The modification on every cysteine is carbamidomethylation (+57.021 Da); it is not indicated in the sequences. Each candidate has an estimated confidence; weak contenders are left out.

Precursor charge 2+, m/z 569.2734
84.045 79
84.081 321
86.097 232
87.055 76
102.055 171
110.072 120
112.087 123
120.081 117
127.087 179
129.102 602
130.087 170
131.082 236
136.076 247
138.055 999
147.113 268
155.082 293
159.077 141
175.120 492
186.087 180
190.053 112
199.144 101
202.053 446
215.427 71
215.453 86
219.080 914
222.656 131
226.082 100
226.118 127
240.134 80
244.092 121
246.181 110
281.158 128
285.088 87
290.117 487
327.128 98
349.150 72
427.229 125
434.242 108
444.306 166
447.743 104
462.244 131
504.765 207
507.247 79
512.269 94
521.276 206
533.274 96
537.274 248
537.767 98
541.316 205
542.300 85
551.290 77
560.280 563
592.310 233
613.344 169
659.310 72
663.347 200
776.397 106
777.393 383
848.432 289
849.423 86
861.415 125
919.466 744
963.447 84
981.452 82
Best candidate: AM(ox)AANAASGMVK (firm, 99%)
Matched intensity: 43%
Backbone bonds with an ion: 9 of 11
Stretches of unproven order: A1-M2, G9-M10
Matched peaks: Imm-K-17 (84.081), Imm-N (87.055), y1-18 (129.102), y1-17 (130.087), y1 (147.113), b2-64 (155.082), b2 (219.080), b3-64 (226.118), y2 (246.181), b3 (290.117), y4 (434.242), y5 (521.276), parent-64^2+ (537.274), y6 (592.310), y7 (663.347), y8 (777.393), y9 (848.432), y10 (919.466)

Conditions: The digest was prepared with trypsin. The fragmentation method was HCD, and the measurements were made on Q Exactive HF-X.